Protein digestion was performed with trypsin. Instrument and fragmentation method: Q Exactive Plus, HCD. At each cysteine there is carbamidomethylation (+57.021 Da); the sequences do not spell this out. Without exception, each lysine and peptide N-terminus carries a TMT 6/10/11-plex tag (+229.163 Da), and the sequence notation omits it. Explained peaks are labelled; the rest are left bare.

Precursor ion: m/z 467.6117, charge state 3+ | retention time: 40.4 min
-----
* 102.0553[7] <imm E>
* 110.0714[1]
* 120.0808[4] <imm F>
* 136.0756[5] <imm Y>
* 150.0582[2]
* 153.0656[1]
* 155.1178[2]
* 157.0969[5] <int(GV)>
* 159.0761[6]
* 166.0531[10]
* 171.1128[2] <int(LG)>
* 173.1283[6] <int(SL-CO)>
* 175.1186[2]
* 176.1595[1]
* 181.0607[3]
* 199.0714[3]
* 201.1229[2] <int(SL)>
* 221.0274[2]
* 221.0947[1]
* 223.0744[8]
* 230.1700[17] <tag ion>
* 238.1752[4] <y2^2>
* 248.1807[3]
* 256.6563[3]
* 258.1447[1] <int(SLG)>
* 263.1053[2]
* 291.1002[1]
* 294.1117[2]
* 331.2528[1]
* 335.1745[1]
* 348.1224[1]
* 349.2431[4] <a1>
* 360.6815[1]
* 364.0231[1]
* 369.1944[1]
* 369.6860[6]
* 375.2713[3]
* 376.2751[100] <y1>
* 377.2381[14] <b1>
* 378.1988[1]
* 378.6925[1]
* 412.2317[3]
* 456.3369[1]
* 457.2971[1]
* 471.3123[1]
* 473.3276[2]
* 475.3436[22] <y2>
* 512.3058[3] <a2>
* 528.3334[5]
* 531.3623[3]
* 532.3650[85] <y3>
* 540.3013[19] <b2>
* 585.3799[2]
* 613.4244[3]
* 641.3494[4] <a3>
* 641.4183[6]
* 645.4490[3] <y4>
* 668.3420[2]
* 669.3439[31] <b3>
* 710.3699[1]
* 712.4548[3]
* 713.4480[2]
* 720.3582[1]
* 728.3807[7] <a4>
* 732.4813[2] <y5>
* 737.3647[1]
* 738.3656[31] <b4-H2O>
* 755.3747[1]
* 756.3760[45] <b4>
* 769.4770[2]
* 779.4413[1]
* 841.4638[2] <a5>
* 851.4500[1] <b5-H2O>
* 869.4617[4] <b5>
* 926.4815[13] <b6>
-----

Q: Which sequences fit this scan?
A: FYESLGVK (almost certain)

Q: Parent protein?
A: Malate dehydrogenase (E8L03_13895, A0ABX6NIA6), residues 205 to 212; number of other genes with the same peptide: 1.

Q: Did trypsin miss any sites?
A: Zero.